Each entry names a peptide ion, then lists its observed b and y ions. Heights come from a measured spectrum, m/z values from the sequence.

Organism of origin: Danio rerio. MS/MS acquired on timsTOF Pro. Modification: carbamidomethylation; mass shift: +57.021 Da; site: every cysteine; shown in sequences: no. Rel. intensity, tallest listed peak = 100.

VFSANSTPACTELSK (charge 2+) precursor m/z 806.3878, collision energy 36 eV
<pre>
247.144; 39 (b2),
334.176; 35 (b3),
347.229; 35 (y3),
405.213; 31 (b4),
476.271; 16 (y4),
519.256; 17 (b5),
577.319; 45 (y5),
606.288; 33 (b6),
707.336; 52 (b7),
737.350; 34 (y6),
808.387; 21 (y7),
875.426; 35 (b9),
905.440; 100 (y8),
1006.487; 81 (y9),
1093.519; 52 (y10),
1207.562; 32 (y11),
1265.547; 8 (b12),
1278.599; 9 (y12),
1365.631; 35 (y13)
</pre>

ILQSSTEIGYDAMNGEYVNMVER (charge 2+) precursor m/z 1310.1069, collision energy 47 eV
<pre>
304.162; 76 (y2),
355.234; 48 (b3),
403.230; 47 (y3),
442.266; 36 (b4),
529.298; 48 (b5),
534.270; 63 (y4),
630.346; 46 (b6),
648.313; 74 (y5),
747.382; 40 (y6),
759.388; 48 (b7),
872.472; 100 (b8),
910.445; 81 (y7),
929.494; 35 (b9),
1039.488; 43 (y8),
1092.557; 45 (b10),
1096.509; 53 (y9),
1207.584; 36 (b11),
1210.552; 39 (y10),
1278.621; 12 (b12),
1409.662; 39 (b13),
1412.630; 25 (y12),
1523.705; 49 (b14),
1527.657; 33 (y13),
1690.720; 26 (y14)
</pre>

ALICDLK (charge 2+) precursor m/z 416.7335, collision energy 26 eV
<pre>
260.197; 21 (y2),
375.224; 23 (y3),
458.243; 16 (b4),
535.254; 100 (y4),
573.270; 11 (b5),
648.339; 33 (y5),
761.423; 13 (y6)
</pre>

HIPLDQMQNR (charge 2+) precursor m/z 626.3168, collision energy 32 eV
<pre>
251.150; 20 (b2),
289.162; 10 (y2),
548.261; 28 (y4),
576.314; 18 (b5),
676.320; 17 (y5),
704.373; 10 (b6),
791.346; 5 (y6),
904.431; 9 (y7),
1001.483; 100 (y8),
1114.567; 5 (y9)
</pre>

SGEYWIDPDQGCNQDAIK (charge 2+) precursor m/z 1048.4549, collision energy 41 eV
<pre>
260.197; 18 (y2),
274.103; 9 (b3),
331.234; 39 (y3),
437.167; 43 (b4),
446.261; 31 (y4),
574.320; 12 (y5),
623.246; 100 (b5),
688.362; 14 (y6),
736.330; 44 (b6),
848.393; 6 (y7),
851.357; 34 (b7),
905.415; 26 (y8),
948.410; 22 (b8),
1033.473; 13 (y9),
1063.437; 18 (b9),
1191.495; 16 (b10),
1245.553; 27 (y11),
1360.580; 14 (y12),
1408.547; 22 (b12),
1473.664; 31 (y13)
</pre>

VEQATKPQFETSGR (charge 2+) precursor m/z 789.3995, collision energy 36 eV
<pre>
229.118; 73 (b2),
319.172; 65 (y3),
357.177; 74 (b3),
420.220; 50 (y4),
428.214; 80 (b4),
529.262; 100 (b5),
549.263; 30 (y5),
657.357; 71 (b6),
696.331; 20 (y6),
754.409; 59 (b7),
824.390; 36 (y7),
882.468; 73 (b8),
921.442; 61 (y8),
1049.537; 55 (y9),
1150.585; 36 (y10),
1221.622; 45 (y11)
</pre>

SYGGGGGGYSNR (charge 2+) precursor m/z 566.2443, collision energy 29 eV
<pre>
251.103; 12 (b2),
289.162; 5 (y2),
308.124; 11 (b3),
365.146; 3 (b4),
376.194; 19 (y3),
422.167; 11 (b5),
479.188; 2 (b6),
536.210; 1 (b7),
539.257; 13 (y4),
593.231; 4 (b8),
596.279; 22 (y5),
653.300; 25 (y6),
710.322; 25 (y7),
756.295; 1 (b9),
767.343; 32 (y8),
824.365; 31 (y9),
881.386; 100 (y10),
1044.449; 2 (y11)
</pre>

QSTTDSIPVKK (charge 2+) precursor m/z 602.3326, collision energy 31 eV
<pre>
275.208; 100 (y2),
317.146; 14 (b3),
374.276; 77 (y3),
418.193; 31 (b4),
471.329; 63 (y4),
533.220; 43 (b5),
584.413; 25 (y5),
671.445; 8 (y6),
786.472; 57 (y7),
887.520; 18 (y8),
988.567; 29 (y9),
1075.599; 16 (y10)
</pre>

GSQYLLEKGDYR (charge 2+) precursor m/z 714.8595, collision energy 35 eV
<pre>
273.119; 21 (b3),
338.182; 100 (y2),
436.183; 38 (b4),
510.231; 11 (y4),
549.267; 12 (b5),
638.326; 57 (y5),
662.351; 14 (b6),
767.368; 16 (y6),
791.393; 6 (b7),
880.452; 25 (y7),
976.510; 11 (b9),
993.536; 4 (y8),
1091.537; 20 (b10),
1156.600; 4 (y9)
</pre>

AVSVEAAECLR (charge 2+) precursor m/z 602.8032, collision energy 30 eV
<pre>
258.145; 71 (b3),
448.234; 12 (y3),
486.256; 78 (b5),
557.293; 33 (b6),
577.276; 51 (y4),
648.313; 35 (y5),
719.350; 100 (y6),
848.393; 71 (y7),
947.461; 71 (y8),
1034.494; 39 (y9)
</pre>